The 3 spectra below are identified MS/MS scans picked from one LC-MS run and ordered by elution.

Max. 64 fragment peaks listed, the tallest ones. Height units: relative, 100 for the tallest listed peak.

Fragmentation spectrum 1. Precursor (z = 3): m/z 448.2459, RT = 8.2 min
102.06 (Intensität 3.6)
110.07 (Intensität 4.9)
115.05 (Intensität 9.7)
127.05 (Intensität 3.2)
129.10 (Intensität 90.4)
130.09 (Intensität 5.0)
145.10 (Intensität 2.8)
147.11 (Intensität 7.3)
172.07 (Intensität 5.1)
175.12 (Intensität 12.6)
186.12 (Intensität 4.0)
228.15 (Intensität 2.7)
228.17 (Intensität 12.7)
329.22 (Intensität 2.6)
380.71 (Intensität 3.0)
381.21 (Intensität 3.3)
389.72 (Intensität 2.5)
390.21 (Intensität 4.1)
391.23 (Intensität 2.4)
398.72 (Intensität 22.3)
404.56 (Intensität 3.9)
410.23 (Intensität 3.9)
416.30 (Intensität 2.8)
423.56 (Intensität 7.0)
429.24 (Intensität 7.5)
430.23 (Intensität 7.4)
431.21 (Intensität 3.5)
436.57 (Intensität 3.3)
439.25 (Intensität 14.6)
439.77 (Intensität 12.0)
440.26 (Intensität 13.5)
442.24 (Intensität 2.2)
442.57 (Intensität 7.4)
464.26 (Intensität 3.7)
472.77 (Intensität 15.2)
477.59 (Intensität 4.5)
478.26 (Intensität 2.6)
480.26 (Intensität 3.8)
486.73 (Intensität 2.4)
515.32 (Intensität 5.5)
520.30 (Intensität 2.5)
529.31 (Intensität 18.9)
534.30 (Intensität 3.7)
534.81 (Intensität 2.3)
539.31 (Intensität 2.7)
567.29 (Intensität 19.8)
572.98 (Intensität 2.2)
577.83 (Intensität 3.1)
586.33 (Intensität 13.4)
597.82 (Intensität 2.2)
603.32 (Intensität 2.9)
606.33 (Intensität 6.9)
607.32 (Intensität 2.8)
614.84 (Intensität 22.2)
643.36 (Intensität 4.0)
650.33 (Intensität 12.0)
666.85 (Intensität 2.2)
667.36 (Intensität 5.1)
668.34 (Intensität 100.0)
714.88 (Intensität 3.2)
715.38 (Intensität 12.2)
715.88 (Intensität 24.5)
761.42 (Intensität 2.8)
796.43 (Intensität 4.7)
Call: GGGNLNREELKR [very high]
Molecular formula: C54H95N21O19
Precursor mass error: +3.4 ppm
Matched intensity: 23%
Marked peaks:
102.06 (Intensität 3.6) (immonium E)
110.07 (Intensität 4.9) (n/a)
115.05 (Intensität 9.7) (b2)
127.05 (Intensität 3.2) (n/a)
129.10 (Intensität 90.4) (n/a)
130.09 (Intensität 5.0) (n/a)
145.10 (Intensität 2.8) (n/a)
147.11 (Intensität 7.3) (n/a)
172.07 (Intensität 5.1) (b3)
175.12 (Intensität 12.6) (y1)
186.12 (Intensität 4.0) (n/a)
228.15 (Intensität 2.7) (n/a)
228.17 (Intensität 12.7) (n/a)
329.22 (Intensität 2.6) (n/a)
380.71 (Intensität 3.0) (n/a)
381.21 (Intensität 3.3) (n/a)
389.72 (Intensität 2.5) (n/a)
390.21 (Intensität 4.1) (n/a)
391.23 (Intensität 2.4) (y9^3+)
398.72 (Intensität 22.3) (n/a)
404.56 (Intensität 3.9) (n/a)
410.23 (Intensität 3.9) (y10^3+)
416.30 (Intensität 2.8) (y3)
423.56 (Intensität 7.0) (n/a)
429.24 (Intensität 7.5) (y11^3+)
430.23 (Intensität 7.4) (n/a)
431.21 (Intensität 3.5) (n/a)
436.57 (Intensität 3.3) (n/a)
439.25 (Intensität 14.6) (n/a)
439.77 (Intensität 12.0) (n/a)
440.26 (Intensität 13.5) (n/a)
442.24 (Intensität 2.2) (parent-18^3+)
442.57 (Intensität 7.4) (parent-17^3+)
464.26 (Intensität 3.7) (y7-17^2+)
472.77 (Intensität 15.2) (y7^2+)
477.59 (Intensität 4.5) (n/a)
478.26 (Intensität 2.6) (n/a)
480.26 (Intensität 3.8) (n/a)
486.73 (Intensität 2.4) (n/a)
515.32 (Intensität 5.5) (n/a)
520.30 (Intensität 2.5) (n/a)
529.31 (Intensität 18.9) (y8^2+)
534.30 (Intensität 3.7) (n/a)
534.81 (Intensität 2.3) (n/a)
539.31 (Intensität 2.7) (n/a)
567.29 (Intensität 19.8) (n/a)
572.98 (Intensität 2.2) (n/a)
577.83 (Intensität 3.1) (n/a)
586.33 (Intensität 13.4) (y9^2+)
597.82 (Intensität 2.2) (n/a)
603.32 (Intensität 2.9) (n/a)
606.33 (Intensität 6.9) (y10-17^2+)
607.32 (Intensität 2.8) (n/a)
614.84 (Intensität 22.2) (y10^2+)
643.36 (Intensität 4.0) (y11^2+)
650.33 (Intensität 12.0) (n/a)
666.85 (Intensität 2.2) (n/a)
667.36 (Intensität 5.1) (n/a)
668.34 (Intensität 100.0) (n/a)
714.88 (Intensität 3.2) (n/a)
715.38 (Intensität 12.2) (n/a)
715.88 (Intensität 24.5) (n/a)
761.42 (Intensität 2.8) (n/a)
796.43 (Intensität 4.7) (n/a)
Probably mixed in: VKTSSFAR, charge 2, m/z 448.26; its peaks: b2 228.17, b3 329.22, y4 480.26, y5 567.29, y6 668.34, y7 796.43

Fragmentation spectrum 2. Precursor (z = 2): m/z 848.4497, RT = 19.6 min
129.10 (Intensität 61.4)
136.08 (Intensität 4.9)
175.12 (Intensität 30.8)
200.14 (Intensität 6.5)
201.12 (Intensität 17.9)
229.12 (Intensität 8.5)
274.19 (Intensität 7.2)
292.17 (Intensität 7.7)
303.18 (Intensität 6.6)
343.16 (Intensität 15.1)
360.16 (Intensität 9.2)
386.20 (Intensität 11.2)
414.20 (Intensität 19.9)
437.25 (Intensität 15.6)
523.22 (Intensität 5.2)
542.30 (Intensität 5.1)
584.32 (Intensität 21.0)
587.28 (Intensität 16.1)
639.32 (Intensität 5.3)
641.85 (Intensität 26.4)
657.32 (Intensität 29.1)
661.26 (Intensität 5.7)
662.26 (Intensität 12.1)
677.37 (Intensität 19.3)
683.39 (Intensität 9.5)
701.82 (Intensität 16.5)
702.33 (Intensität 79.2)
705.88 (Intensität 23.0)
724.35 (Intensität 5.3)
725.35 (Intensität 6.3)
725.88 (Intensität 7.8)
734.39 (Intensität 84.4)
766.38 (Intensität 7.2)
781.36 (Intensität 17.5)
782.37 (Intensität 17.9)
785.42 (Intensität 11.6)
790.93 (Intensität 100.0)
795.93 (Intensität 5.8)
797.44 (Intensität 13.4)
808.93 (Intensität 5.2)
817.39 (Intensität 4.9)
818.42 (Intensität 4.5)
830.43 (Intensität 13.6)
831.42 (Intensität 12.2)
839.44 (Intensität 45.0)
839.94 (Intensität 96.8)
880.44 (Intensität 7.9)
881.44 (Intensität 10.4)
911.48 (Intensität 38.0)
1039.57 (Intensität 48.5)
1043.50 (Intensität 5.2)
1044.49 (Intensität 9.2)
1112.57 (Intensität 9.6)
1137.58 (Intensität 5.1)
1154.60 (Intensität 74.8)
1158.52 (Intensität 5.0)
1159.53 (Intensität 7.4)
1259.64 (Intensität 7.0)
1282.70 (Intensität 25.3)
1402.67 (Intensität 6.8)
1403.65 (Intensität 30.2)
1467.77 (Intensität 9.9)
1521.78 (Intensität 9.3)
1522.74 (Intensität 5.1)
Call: DLGGAKDKNNVFYVR [very high]
Molecular formula: C75H118N22O23
Precursor mass error: +6.4 ppm
Matched intensity: 68%
Marked peaks:
129.10 (Intensität 61.4) (n/a)
136.08 (Intensität 4.9) (immonium Y)
175.12 (Intensität 30.8) (y1)
200.14 (Intensität 6.5) (AK internal)
201.12 (Intensität 17.9) (a2)
229.12 (Intensität 8.5) (b2)
274.19 (Intensität 7.2) (y2)
292.17 (Intensität 7.7) (n/a)
303.18 (Intensität 6.6) (n/a)
343.16 (Intensität 15.1) (b4)
360.16 (Intensität 9.2) (n/a)
386.20 (Intensität 11.2) (a5)
414.20 (Intensität 19.9) (b5)
437.25 (Intensität 15.6) (y3)
523.22 (Intensität 5.2) (n/a)
542.30 (Intensität 5.1) (b6)
584.32 (Intensität 21.0) (y4)
587.28 (Intensität 16.1) (n/a)
639.32 (Intensität 5.3) (b7-18)
641.85 (Intensität 26.4) (y10^2+)
657.32 (Intensität 29.1) (b7)
661.26 (Intensität 5.7) (n/a)
662.26 (Intensität 12.1) (n/a)
677.37 (Intensität 19.3) (y11^2+)
683.39 (Intensität 9.5) (y5)
701.82 (Intensität 16.5) (n/a)
702.33 (Intensität 79.2) (n/a)
705.88 (Intensität 23.0) (y12^2+)
724.35 (Intensität 5.3) (n/a)
725.35 (Intensität 6.3) (n/a)
725.88 (Intensität 7.8) (y13-17^2+)
734.39 (Intensität 84.4) (y13^2+)
766.38 (Intensität 7.2) (n/a)
781.36 (Intensität 17.5) (n/a)
782.37 (Intensität 17.9) (n/a)
785.42 (Intensität 11.6) (b8)
790.93 (Intensität 100.0) (y14^2+)
795.93 (Intensität 5.8) (n/a)
797.44 (Intensität 13.4) (y6)
808.93 (Intensität 5.2) (n/a)
817.39 (Intensität 4.9) (n/a)
818.42 (Intensität 4.5) (n/a)
830.43 (Intensität 13.6) (n/a)
831.42 (Intensität 12.2) (n/a)
839.44 (Intensität 45.0) (parent-18^2+)
839.94 (Intensität 96.8) (parent-17^2+)
880.44 (Intensität 7.9) (n/a)
881.44 (Intensität 10.4) (n/a)
911.48 (Intensität 38.0) (y7)
1039.57 (Intensität 48.5) (y8)
1043.50 (Intensität 5.2) (n/a)
1044.49 (Intensität 9.2) (n/a)
1112.57 (Intensität 9.6) (b11)
1137.58 (Intensität 5.1) (y9-17)
1154.60 (Intensität 74.8) (y9)
1158.52 (Intensität 5.0) (n/a)
1159.53 (Intensität 7.4) (n/a)
1259.64 (Intensität 7.0) (b12)
1282.70 (Intensität 25.3) (y10)
1402.67 (Intensität 6.8) (n/a)
1403.65 (Intensität 30.2) (n/a)
1467.77 (Intensität 9.9) (y13)
1521.78 (Intensität 9.3) (b14)
1522.74 (Intensität 5.1) (n/a)
Probably mixed in: YKPFDYVGHPEADR, charge 2, m/z 847.40; its peaks: b2 292.17, y5 587.28, y7 781.36, y9 1043.50, y10 1158.52

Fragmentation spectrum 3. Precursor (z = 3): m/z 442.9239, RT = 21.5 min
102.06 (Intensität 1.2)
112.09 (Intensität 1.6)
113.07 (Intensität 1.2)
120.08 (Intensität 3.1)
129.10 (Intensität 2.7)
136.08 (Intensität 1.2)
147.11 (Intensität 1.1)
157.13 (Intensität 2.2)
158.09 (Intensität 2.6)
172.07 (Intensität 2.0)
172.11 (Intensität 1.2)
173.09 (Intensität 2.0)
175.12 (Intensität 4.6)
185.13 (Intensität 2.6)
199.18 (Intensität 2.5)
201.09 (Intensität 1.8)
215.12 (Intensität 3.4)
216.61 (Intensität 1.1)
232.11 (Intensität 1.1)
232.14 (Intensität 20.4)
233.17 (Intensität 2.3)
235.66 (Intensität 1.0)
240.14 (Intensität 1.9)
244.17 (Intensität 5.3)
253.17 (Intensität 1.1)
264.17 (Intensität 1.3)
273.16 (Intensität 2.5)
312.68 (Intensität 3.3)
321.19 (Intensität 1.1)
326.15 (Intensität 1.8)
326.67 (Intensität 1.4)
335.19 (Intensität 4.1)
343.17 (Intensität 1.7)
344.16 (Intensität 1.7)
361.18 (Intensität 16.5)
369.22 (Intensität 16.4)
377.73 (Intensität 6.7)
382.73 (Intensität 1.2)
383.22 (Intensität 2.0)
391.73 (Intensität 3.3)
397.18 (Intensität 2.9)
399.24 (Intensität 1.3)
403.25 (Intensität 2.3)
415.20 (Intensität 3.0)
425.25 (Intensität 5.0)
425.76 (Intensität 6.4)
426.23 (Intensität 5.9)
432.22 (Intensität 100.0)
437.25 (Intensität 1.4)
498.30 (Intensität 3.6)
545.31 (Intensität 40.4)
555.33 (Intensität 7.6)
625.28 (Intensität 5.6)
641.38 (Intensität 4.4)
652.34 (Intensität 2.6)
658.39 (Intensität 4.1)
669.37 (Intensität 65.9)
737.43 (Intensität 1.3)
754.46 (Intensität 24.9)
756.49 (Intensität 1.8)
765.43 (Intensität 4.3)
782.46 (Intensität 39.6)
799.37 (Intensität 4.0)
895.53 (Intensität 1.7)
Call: LREVGNLLAEGR [very high]
Molecular formula: C56H99N19O18
Precursor mass error: +6.3 ppm
Matched intensity: 81%
Marked peaks:
102.06 (Intensität 1.2) (immonium E)
112.09 (Intensität 1.6) (immonium R-17)
113.07 (Intensität 1.2) (n/a)
120.08 (Intensität 3.1) (n/a)
129.10 (Intensität 2.7) (n/a)
136.08 (Intensität 1.2) (n/a)
147.11 (Intensität 1.1) (n/a)
157.13 (Intensität 2.2) (LA-28 internal)
158.09 (Intensität 2.6) (y1-17)
172.07 (Intensität 2.0) (GN internal)
172.11 (Intensität 1.2) (n/a)
173.09 (Intensität 2.0) (AE-28 internal)
175.12 (Intensität 4.6) (y1)
185.13 (Intensität 2.6) (LA internal)
199.18 (Intensität 2.5) (n/a)
201.09 (Intensität 1.8) (AE internal)
215.12 (Intensität 3.4) (y2-17)
216.61 (Intensität 1.1) (y4^2+)
232.11 (Intensität 1.1) (n/a)
232.14 (Intensität 20.4) (y2)
233.17 (Intensität 2.3) (n/a)
235.66 (Intensität 1.0) (n/a)
240.14 (Intensität 1.9) (n/a)
244.17 (Intensität 5.3) (n/a)
253.17 (Intensität 1.1) (b2-17)
264.17 (Intensität 1.3) (n/a)
273.16 (Intensität 2.5) (y5^2+)
312.68 (Intensität 3.3) (n/a)
321.19 (Intensität 1.1) (n/a)
326.15 (Intensität 1.8) (n/a)
326.67 (Intensität 1.4) (b6-17^2+)
335.19 (Intensität 4.1) (b6^2+)
343.17 (Intensität 1.7) (y3-18)
344.16 (Intensität 1.7) (y3-17)
361.18 (Intensität 16.5) (y3)
369.22 (Intensität 16.4) (n/a)
377.73 (Intensität 6.7) (n/a)
382.73 (Intensität 1.2) (b7-18^2+)
383.22 (Intensität 2.0) (b7-17^2+)
391.73 (Intensität 3.3) (b7^2+)
397.18 (Intensität 2.9) (n/a)
399.24 (Intensität 1.3) (b3)
403.25 (Intensität 2.3) (n/a)
415.20 (Intensität 3.0) (y4-17)
425.25 (Intensität 5.0) (n/a)
425.76 (Intensität 6.4) (n/a)
426.23 (Intensität 5.9) (n/a)
432.22 (Intensität 100.0) (y4)
437.25 (Intensität 1.4) (parent-17^3+)
498.30 (Intensität 3.6) (b4)
545.31 (Intensität 40.4) (y5)
555.33 (Intensität 7.6) (b5)
625.28 (Intensität 5.6) (n/a)
641.38 (Intensität 4.4) (a6)
652.34 (Intensität 2.6) (b6-17)
658.39 (Intensität 4.1) (y6)
669.37 (Intensität 65.9) (b6)
737.43 (Intensität 1.3) (n/a)
754.46 (Intensität 24.9) (a7)
756.49 (Intensität 1.8) (n/a)
765.43 (Intensität 4.3) (b7-17)
782.46 (Intensität 39.6) (b7)
799.37 (Intensität 4.0) (n/a)
895.53 (Intensität 1.7) (b8)

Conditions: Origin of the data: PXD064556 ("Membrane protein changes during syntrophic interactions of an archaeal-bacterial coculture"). Organisms in this study: Nitratidesulfovibrio vulgaris str. Hildenborough and Methanococcus maripaludis S2. Stationary-phase cells pelleted, washed, sonicated in Tris; 100 µg protein reduced, alkylated and trypsin-digested by protein aggregation capture; peptides analysed by EASY nanoLC1000 with Orbitrap Exploris 480 MS/MS, label-free. Digest: trypsin. MS/MS on Orbitrap Exploris 480, fragmentation by HCD.